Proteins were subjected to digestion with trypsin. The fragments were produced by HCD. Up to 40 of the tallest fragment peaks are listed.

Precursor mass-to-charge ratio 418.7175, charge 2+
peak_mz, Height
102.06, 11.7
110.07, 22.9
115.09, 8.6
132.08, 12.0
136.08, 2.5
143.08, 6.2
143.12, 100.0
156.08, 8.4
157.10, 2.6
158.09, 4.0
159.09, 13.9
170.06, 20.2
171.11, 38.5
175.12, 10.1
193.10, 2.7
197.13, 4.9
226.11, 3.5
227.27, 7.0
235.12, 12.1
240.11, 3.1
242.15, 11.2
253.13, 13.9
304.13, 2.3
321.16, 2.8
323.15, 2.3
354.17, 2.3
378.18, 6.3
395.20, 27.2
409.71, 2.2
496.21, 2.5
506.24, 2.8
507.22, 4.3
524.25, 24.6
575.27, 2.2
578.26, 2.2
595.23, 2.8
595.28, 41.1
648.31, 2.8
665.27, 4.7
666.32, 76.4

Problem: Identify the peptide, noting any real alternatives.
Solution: GLAAEGYR
P(correct): 0.99

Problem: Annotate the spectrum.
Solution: {"102.06": "imm E", "115.09": "internal-AA-CO", "136.08": "imm Y", "143.08": "internal-AA", "143.12": "a2+", "158.09": "y1-NH3+", "171.11": "b2+", "175.12": "y1+", "242.15": "b3+", "321.16": "y2-NH3+", "378.18": "y3-NH3+", "395.20": "y3+", "409.71": "prec-H2O++", "506.24": "y4-H2O+", "507.22": "y4-NH3+", "524.25": "y4+", "578.26": "y5-NH3+", "595.28": "y5+", "648.31": "y6-H2O+", "666.32": "y6+"}

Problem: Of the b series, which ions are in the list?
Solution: b2 and b3.

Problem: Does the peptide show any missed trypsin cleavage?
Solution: Count: 0.

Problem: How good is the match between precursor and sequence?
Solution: Calculation gives m/z 418.7167, hence an error of +1.9 ppm.